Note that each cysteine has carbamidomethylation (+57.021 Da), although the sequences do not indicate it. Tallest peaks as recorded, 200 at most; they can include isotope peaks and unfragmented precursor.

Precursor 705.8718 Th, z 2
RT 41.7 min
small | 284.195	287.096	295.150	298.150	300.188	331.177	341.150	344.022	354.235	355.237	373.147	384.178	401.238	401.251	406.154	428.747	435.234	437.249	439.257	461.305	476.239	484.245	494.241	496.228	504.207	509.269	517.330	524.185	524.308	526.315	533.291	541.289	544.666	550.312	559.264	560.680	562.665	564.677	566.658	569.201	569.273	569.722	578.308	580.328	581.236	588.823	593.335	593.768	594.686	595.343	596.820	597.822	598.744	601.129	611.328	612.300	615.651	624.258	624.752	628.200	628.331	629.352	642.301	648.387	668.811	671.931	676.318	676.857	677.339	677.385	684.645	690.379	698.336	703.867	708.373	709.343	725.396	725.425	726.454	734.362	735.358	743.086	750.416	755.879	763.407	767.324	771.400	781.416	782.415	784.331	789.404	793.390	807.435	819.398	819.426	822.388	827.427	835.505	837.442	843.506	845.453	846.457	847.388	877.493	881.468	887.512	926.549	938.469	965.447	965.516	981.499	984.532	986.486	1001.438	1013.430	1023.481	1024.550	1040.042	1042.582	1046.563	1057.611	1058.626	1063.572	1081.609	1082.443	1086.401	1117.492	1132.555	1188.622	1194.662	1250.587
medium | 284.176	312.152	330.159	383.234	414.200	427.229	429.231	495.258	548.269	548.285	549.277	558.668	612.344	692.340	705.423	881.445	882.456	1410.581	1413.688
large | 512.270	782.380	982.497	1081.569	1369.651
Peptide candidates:
1) ESIVTVPHPVFGE (90%)
Calculated monoisotopic mass: 1409.7191 Da
Mass error: +7.1 ppm
Bonds covered: 6 of 12
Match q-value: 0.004
Taxon: Caulobacter vibrioides
Neutral mass: 1409.729 Da
Specificity: one end was not made by the enzyme
Peak labels: 548.269 -> y(5), 782.380 -> y(7), 881.445 -> y(8), 982.497 -> y(9), 1081.569 -> y(10), 541.289 -> y(10)(2+), 1194.662 -> y(11), 597.822 -> y(11)(2+), 330.159 -> b(3), 429.231 -> b(4), 629.352 -> b(6), 1063.572 -> y(10)-18, 588.823 -> y(11)-18(2+), 312.152 -> b(3)-18, 512.270 -> b(5)-18, 611.328 -> b(6)-18, 845.453 -> b(8)-18, 1188.622 -> b(11)-18, 401.238 -> a(4), 300.188 -> internal SIV, 435.234 -> internal TVPH, 578.308 -> internal PHPVF, 882.456 -> y(8) 13C

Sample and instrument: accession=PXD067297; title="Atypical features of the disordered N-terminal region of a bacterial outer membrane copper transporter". Sample species: Caulobacter vibrioides NA1000. Experimental condition: strain: NA1000; medium: PYE. Digestion: trypsin. Source instrument: timsTOF Pro.